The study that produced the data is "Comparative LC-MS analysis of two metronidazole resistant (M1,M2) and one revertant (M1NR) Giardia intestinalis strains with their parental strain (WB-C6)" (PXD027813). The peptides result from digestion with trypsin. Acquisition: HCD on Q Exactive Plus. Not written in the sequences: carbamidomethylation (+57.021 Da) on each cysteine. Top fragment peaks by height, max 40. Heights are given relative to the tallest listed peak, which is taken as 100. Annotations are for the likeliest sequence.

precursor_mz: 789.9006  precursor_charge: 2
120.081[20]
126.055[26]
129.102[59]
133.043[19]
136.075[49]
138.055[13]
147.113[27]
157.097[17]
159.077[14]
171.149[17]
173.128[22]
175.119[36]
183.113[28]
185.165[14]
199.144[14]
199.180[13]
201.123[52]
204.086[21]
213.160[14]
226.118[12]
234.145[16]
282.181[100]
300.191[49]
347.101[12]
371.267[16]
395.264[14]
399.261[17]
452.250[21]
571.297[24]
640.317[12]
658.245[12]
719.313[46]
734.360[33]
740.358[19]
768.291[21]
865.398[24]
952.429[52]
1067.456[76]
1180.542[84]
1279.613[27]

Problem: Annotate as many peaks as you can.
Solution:
- 282.18: b3-H2O
- 1180.54: y10
- 1067.46: y9
- 952.43: y8
- 201.12: b2
- 136.08: imm Y
- 300.19: b3
- 175.12: y1
- 734.36: y6
- 183.11: b2-H2O
- 1279.61: y11
- 865.40: y7
- 571.30: y5
- 173.13: a2
- 171.15: VV-CO internal
- 399.26: b4
- 371.27: a4
- 185.17: VL-CO internal
- 159.08: GT internal
- 213.16: VL internal
- 199.14: VV internal

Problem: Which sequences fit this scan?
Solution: VTVVLDSMYGTTHR
Est. probability: 99%
Next best: none found

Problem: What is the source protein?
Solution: A-type flavoprotein (GL50803_0010358, E2RTY8, Giardia intestinalis), residues 259 to 272.